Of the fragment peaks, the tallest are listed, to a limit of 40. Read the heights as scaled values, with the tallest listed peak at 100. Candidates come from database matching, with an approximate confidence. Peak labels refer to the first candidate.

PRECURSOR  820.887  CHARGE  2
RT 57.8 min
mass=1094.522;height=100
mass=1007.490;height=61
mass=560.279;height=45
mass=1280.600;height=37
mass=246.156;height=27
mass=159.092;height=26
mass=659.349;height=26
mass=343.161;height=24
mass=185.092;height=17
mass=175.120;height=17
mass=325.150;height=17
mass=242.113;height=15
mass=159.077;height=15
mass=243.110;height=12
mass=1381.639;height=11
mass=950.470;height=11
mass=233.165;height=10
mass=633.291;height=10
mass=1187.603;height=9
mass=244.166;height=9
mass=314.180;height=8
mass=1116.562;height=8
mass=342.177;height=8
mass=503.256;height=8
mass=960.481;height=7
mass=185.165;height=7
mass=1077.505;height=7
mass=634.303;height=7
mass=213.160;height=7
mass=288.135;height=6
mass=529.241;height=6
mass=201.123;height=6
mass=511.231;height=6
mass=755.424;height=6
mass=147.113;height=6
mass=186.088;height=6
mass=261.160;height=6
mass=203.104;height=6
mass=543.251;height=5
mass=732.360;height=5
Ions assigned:
175.12  y1
246.16  y2
634.30  y6
1007.49  b9
1280.60  b12
Call: LAFAECLCRGCIDAR
P(correct): 90%
Competing matches: -
Mods: none
Molecular formula: C68H113N21O20S3
Calculated mass: 1639.7633 Da
Intensity explained: 24%
Cleavages seen: 4 of 14
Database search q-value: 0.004
Protein: Interleukin-17C (IL17C, Q9P0M4)
Taxon: Homo sapiens
Stretches of unproven order: L1-R9, G10-I12

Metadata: Sample species: Homo sapiens. Recorded for this sample: strain: A549; material: cells; extract: streptavidin pull-down of biotinylated proteins. Protein cleavage by trypsin. Tandem mass spectra were obtained on Q Exactive HF by means of HCD fragmentation.